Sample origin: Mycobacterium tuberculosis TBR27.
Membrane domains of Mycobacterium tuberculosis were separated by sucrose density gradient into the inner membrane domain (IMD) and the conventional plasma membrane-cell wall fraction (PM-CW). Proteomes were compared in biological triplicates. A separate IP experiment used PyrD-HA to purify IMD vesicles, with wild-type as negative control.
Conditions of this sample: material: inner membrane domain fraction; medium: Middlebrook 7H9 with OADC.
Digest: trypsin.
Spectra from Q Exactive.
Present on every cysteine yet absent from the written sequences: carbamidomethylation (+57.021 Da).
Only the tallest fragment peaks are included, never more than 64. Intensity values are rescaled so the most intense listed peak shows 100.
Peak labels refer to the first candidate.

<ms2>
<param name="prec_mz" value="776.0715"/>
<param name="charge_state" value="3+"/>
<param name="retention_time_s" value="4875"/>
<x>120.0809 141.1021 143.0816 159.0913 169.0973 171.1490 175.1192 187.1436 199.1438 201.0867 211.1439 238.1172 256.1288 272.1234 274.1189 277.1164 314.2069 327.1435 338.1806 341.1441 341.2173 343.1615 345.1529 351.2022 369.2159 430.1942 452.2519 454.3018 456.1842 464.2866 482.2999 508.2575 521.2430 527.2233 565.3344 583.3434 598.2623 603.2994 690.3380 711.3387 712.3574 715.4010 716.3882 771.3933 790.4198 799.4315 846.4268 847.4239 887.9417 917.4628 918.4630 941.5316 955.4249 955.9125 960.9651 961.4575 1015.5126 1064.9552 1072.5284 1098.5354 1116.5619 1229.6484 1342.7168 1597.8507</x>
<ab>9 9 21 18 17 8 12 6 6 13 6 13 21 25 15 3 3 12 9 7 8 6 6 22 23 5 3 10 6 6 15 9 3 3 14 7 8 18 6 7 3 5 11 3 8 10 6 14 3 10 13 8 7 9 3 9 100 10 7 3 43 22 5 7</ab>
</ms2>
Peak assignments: 175.1192: y1; 338.1806: y2; 603.2994: y5; 716.3882: y6; 847.4239: y7; 918.4630: y8; 1015.5126: y9; 508.2575: y9^2; 1116.5619: y10; 1229.6484: y11; 1342.7168: y12; 1597.8507: y15; 799.4315: y15^2; 143.0816: b2; 272.1234: b3; 343.1615: b4; 430.1942: b5; 790.4198: y15-18^2; 598.2623: b6-18; 711.3387: b7-18; 141.1021: internal PA-28; 169.0973: internal PA; 201.0867: internal AE; 211.1439: internal LP; 238.1172: internal PAS-18; 256.1288: internal PAS; 274.1189: internal SW; 314.2069: internal SLL; 327.1435: internal ASW-18; 345.1529: internal ASW; 369.2159: internal LPAS; 482.2999: internal PASLL; 583.3434: internal PASLLT; 159.0913: imm W
First choice: AAEASWLPASLLTPAMLGAHYR
Reliability: 0.99
Modifications: none
Molecular formula: C106H164N28O29S
Matched intensity: 71%
Taxon: Mycobacterium tuberculosis
Precursor neutral mass: 2325.193 Da
Stretches of unproven order: W6-L7, P8-S10, G18-H20